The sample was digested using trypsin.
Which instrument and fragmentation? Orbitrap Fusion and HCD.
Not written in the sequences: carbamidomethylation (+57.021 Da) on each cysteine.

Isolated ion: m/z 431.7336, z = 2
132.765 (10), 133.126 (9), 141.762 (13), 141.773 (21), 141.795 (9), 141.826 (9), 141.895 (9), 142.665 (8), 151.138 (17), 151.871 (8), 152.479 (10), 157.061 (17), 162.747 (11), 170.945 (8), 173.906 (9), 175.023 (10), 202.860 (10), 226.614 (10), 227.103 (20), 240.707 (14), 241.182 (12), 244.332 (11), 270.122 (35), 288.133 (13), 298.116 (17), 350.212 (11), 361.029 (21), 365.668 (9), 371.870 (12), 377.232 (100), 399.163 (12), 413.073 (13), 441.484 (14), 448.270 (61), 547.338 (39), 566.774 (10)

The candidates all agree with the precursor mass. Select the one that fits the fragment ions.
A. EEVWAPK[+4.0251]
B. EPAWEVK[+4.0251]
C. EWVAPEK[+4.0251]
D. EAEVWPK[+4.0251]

C - EWVAPEK[+4.0251]. b and y ions matched to peaks: 1 for A, 2 for B, 4 for C and 1 for D.

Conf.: near certain
Peak labels: y1-H2O = 133.126; y1 = 151.138; a2 = 288.133; b2-H2O = 298.116; y3 = 377.232; y4 = 448.270; y5 = 547.338